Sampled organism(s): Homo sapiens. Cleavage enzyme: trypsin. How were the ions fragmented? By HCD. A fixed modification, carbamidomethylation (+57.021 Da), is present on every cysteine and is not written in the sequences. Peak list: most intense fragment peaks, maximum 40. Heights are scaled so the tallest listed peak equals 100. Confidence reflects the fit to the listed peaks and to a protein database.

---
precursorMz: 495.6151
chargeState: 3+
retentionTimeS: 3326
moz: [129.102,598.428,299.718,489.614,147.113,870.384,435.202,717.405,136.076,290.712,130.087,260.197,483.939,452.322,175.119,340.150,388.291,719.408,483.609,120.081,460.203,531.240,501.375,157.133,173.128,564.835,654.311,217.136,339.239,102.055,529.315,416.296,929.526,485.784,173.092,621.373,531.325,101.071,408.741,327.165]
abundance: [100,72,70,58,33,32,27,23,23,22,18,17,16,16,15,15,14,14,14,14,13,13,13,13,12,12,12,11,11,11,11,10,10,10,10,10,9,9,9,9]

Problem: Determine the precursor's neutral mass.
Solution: 1483.823 Da, i.e. (m/z − 1.00728) × 3.

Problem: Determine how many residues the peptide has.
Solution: A total of 13 residues.

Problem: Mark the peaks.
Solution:
147.113,y1 +K
260.197,y2 +L
388.291,y3 +K
501.375,y4 +L
598.428,y5 +P
299.718,y5++
929.526,y8 +DTD
529.315,y9++ +K
564.835,y10++ +A
621.373,y11++ +L
129.102,y1-H2O
130.087,y1-NH3
340.150,b3-NH3
654.311,b6-NH3
327.165,b6-H2O++
870.384,b8-NH3
435.202,b8-H2O++
101.071,a1
489.614,p-H2O+++
339.239,int PLK
452.322,int PLKL
460.203,int KDTD

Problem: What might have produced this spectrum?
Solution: QDLAKDTDPLKLK
Conf.: 99%

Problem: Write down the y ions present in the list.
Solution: y1, y2, y3, y4, y5, y8, y9, y10 and y11.

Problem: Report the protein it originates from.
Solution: Cyclin-G-associated kinase (GAK, O14976), residues 1207 to 1219.

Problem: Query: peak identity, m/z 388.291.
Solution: m/z 388.291 corresponds to y3, i.e. the last 3 residues (KLK), charge 1+.